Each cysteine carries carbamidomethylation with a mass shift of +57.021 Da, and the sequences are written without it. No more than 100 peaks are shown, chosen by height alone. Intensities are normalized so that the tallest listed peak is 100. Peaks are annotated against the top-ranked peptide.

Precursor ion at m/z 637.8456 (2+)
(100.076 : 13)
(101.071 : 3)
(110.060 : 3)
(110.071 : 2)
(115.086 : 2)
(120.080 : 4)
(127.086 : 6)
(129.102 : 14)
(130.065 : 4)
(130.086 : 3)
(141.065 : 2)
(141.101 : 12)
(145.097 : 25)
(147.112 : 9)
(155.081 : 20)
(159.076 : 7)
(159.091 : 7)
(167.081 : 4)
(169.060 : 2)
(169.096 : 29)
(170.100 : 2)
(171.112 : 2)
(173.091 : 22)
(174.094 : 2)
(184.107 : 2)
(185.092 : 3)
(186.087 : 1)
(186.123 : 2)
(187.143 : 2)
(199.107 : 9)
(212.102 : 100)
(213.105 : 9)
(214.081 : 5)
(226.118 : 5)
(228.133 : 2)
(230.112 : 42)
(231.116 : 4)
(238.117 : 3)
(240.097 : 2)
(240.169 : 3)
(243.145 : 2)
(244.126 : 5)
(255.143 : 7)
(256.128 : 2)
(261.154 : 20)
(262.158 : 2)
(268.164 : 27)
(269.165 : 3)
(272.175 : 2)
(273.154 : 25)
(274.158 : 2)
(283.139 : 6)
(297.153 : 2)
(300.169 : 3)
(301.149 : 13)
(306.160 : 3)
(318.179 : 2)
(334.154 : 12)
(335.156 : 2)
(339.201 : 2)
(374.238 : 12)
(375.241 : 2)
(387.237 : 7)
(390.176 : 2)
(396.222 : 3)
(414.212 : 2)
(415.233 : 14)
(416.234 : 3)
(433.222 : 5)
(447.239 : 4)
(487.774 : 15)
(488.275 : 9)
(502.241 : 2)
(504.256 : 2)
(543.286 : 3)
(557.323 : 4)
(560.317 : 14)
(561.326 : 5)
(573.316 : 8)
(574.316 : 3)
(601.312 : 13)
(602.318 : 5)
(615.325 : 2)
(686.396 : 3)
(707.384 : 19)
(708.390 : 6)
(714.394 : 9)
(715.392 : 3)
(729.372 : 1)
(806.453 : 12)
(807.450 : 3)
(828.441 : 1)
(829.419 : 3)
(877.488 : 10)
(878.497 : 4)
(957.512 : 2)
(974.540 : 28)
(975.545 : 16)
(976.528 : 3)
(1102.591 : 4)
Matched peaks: y1+ +K (147.112) | y2+ +N (261.154) | y3+ +L (374.238) | y4+ +W (560.317) | y5+ +F (707.384) | y6+ +V (806.453) | y7+ +A (877.488) | y8+ +P (974.540) | y8++ (487.774) | y10+ +GA (1102.591) | b2+ +AT (173.091) | b3+ +G (230.112) | b4+ +A (301.149) | y1-H2O+ (129.102) | y1-NH3+ (130.086) | y2-H2O+ (243.145) | y2-NH3+ (244.126) | y4-NH3+ (543.286) | y8-NH3+ (957.512) | b2-H2O+ (155.081) | b3-H2O+ (212.102) | b4-H2O+ (283.139) | a2+ (145.097) | a4+ (273.154) | internal TG-H2O (141.065) | internal AP-CO (141.101) | internal TG (159.076) | internal AP (169.096) | internal AV (171.112) | internal GAP (226.118) | internal LN (228.133) | internal PAV (268.164) | internal WL-CO (272.175) | internal GAPA (297.153) | internal WL (300.169) | internal FW-CO (306.160) | internal AVF (318.179) | internal FW (334.154) | internal APAV (339.201) | internal WLN (414.212) | internal PAVF (415.233) | internal VFW (433.222) | internal FWL (447.239) | internal AVFW (504.256) | internal PAVFW (601.312) | internal PAVFWL (714.394) | F immonium (120.080) | W immonium (159.091) | internal AP isotope (170.100) | b2+ isotope (174.094) | b3-H2O+ isotope (213.105) | b3+ isotope (231.116) | y2+ isotope (262.158) | internal PAV isotope (269.165) | a4+ isotope (274.158) | internal FW isotope (335.156) | y3+ isotope (375.241) | internal PAVF isotope (416.234) | y8++ isotope (488.275) | y4+ isotope (561.326) | internal PAVFW isotope (602.318) | y5+ isotope (708.390) | internal PAVFWL isotope (715.392) | y6+ isotope (807.450) | y7+ isotope (878.497) | y8+ isotope (975.545)
Proposed sequence: ATGAPAVFWLNK [0.99]
Modifications: none
Molecular formula: C61H91N15O15
Error: -4.1 ppm
Explained intensity: 85%
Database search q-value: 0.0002
From protein: Isocitrate dehydrogenase [NADP] (idh, A0A0K2G8E9)
Residues: 480-491
Organism: Nitrospira moscoviensis
Measured neutral mass: 1273.677 Da
Order not fixed by the main ion series: A1-T2

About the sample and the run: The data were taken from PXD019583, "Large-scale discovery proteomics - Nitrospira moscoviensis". Sampled organism(s): Nitrospira moscoviensis. The sample: run type: fraction series; strain: M-1; genome: NZ_CP011801.1; material: cells; medium: NOB mineral salts medium with nitrite; setting: membrane bioreactor, steady state; extract: soluble protein fraction, high pH reversed-phase fractionated; fraction: high pH fraction 7. Cleaved with trypsin. Mass spectrometer: Q Exactive.